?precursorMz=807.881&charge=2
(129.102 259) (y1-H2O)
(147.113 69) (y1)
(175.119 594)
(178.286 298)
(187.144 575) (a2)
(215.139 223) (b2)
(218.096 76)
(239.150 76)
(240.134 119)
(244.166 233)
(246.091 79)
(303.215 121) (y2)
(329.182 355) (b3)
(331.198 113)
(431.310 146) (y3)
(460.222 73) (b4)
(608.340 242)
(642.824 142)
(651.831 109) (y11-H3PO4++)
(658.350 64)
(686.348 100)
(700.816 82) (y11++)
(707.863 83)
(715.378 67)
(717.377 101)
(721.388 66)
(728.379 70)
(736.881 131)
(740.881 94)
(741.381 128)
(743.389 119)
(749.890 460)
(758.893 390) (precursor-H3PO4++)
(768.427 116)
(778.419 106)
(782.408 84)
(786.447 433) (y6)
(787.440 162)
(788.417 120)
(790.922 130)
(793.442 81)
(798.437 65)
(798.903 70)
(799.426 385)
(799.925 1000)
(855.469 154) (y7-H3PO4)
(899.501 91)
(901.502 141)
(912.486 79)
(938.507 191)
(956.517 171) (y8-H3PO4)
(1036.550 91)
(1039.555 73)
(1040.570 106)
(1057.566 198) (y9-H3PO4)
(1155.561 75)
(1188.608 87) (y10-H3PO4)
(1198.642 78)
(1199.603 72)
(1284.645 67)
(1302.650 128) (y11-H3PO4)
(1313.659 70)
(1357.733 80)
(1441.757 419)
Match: TLNMTTS(ph)PEEKRK (confidence 0.99)
Mods: phosphorylation on S7
Molecular formula: C63H112N19O26PS
Theoretical neutral mass: 1613.7484 Da
Explained intensity: 33%
Bond coverage: 7 of 12
Source protein: GMP synthase [glutamine-hydrolyzing] (Gmps, Q3THK7)
Position in protein: 326-338
Species: Mus musculus
Measured neutral mass: 1613.747 Da
Order not fixed by the main ion series: T1-L2, T5-S7, P8-E10

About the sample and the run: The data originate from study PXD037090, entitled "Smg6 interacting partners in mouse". Biological source: Mus musculus. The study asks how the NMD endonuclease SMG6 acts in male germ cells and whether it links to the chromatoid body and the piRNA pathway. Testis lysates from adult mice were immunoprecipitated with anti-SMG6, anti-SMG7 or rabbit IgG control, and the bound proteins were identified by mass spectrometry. Adult mouse testis lysate in nondenaturing buffer; IP with anti-SMG6, anti-SMG7 or rabbit IgG on Dynabeads Protein G; washed; nanoLC (C18, 30 min gradient) Orbitrap MS with HCD data-dependent acquisition. Sample conditions: material: chromatoid body from testis; genotype: control (Smg6 floxed, Ngn3-Cre negative); extract: DDX4 immunoprecipitation (chromatoid body isolation). The digestion used trypsin. Note that the data were acquired on LTQ Orbitrap Elite with HCD fragmentation.